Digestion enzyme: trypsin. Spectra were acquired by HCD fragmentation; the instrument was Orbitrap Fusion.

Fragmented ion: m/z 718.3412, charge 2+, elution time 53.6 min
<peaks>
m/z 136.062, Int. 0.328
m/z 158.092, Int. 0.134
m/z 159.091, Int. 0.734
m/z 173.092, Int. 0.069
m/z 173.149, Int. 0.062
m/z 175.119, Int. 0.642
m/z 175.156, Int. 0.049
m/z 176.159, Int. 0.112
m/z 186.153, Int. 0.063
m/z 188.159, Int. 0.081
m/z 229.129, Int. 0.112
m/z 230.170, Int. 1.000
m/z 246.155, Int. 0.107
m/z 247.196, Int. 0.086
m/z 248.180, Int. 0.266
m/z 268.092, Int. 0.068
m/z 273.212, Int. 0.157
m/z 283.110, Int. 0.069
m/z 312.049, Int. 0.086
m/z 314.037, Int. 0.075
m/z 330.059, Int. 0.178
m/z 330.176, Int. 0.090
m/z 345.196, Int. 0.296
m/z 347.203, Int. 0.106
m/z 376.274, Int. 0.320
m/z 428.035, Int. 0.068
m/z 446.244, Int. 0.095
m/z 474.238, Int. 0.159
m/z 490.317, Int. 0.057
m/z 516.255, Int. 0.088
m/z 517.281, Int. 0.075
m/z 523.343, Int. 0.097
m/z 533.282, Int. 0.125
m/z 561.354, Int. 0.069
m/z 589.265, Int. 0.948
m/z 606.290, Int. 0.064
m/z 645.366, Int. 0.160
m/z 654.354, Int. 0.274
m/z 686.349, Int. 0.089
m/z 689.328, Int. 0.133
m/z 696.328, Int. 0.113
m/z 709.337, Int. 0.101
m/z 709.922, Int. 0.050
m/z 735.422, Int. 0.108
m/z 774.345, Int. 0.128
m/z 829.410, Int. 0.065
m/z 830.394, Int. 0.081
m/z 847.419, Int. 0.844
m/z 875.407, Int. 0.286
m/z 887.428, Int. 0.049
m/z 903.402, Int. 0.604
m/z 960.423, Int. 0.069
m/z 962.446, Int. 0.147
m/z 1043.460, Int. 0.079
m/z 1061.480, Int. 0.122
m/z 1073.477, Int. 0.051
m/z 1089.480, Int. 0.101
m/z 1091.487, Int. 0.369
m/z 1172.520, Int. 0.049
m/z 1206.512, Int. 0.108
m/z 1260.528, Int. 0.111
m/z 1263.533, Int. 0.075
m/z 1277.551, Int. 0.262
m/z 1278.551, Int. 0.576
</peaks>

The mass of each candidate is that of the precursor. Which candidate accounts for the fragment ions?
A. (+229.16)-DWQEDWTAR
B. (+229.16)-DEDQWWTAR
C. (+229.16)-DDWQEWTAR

Best fit: B
b and y ions matched to peaks: 8 for A, 12 for B and 8 for C.

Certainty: 99%
Assignments:
y1-NH3	158.092
W immonium	159.091
int TA	173.092
y1	175.119
y2-NH3	229.129
intact tag	230.170
y2	246.155
y3-NH3	330.176
b1	345.196
y3	347.203
a2	446.244
b2	474.238
y4-NH3	516.255
y4	533.282
b3	589.265
p-H2O++	709.337
y6-H2O	829.410
y6-NH3	830.394
y6	847.419
a5	875.407
b5	903.402
y7	962.446
a6	1061.480
y8-H2O	1073.477
b6	1089.480
y8	1091.487
b7-H2O	1172.520